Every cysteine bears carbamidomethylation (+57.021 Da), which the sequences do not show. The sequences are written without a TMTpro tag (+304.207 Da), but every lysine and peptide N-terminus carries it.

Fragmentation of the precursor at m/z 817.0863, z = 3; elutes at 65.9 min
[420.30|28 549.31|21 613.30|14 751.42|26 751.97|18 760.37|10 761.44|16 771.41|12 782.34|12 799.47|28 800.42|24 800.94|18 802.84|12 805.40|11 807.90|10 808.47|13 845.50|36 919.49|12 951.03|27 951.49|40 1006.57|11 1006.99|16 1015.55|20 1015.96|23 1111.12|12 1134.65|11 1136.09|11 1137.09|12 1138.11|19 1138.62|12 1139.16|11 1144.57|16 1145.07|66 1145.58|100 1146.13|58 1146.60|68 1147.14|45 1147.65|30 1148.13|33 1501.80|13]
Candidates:
  DEPNSTPEKTEQFYR (0.90)
Modified residues: only the fixed ones; Chemical formula: C95[13C]14H167N23[15N]4O36; Precursor mass error: -1.9 ppm; Bond coverage: 6 of 14; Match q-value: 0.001; Protein: Ribosomal L1 domain-containing protein 1 (RSL1D1, O76021); Observed mass: 2448.237 Da; Residues whose order the peaks leave open: P3-N4, S5-T6, P7-E11, Q12-Y14
Assignments: 613.30 is y4 | 1501.80 is y9 | 751.42 is y9^2+ | 845.50 is y11^2+ | 951.49 is y13^2+ | 1015.96 is y14^2+ | 420.30 is b1 | 549.31 is b2 | 760.37 is b4 | 1138.11 is b14^2+ | 1006.57 is y14-18^2+

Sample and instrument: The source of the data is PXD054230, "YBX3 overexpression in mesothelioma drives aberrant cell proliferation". The sample originates from Homo sapiens. The sample: material: cultured cells; extract: OOPS interface (RNA-bound proteins); mixed conditions: mesothelioma patient-derived cell lines 7T, 8T, 13T and healthy primary control cells. Digestion protease: trypsin. Run on Orbitrap Fusion Lumos, fragmented with CID. MS2 resolution: low (0.5 m/z tolerance).